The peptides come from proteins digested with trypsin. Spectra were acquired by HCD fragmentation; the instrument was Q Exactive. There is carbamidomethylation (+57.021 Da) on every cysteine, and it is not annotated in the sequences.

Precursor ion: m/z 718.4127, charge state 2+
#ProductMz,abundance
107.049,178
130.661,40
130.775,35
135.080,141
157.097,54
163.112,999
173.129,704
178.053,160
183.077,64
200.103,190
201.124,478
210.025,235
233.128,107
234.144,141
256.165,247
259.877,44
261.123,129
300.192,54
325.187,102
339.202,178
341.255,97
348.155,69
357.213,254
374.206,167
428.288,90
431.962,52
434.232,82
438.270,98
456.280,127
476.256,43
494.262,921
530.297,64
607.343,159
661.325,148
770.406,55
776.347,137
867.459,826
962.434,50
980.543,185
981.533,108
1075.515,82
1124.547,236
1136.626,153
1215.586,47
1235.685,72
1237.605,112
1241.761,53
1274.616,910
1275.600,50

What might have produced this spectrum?
SIVGVIPYLPYSK
Estimated confidence: almost certain, 99%

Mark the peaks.
  157.097 internal VG
  173.129 a2
  201.124 b2
  233.128 internal PY-28
  234.144 y2
  256.165 internal VGV
  261.123 internal PY
  300.192 b3
  339.202 b4-18
  348.155 internal PYS
  357.213 b4
  374.206 internal IPY
  428.288 a5
  434.232 y7^2
  438.270 b5-18
  456.280 b5
  476.256 y4-18
  494.262 y4
  607.343 y5
  770.406 y6
  867.459 y7
  980.543 y8
  1136.626 y10
  1235.685 y11

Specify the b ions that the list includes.
b2, b3, b4 and b5.

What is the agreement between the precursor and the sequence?
The error is -1.0 ppm relative to the theoretical m/z of 718.4134.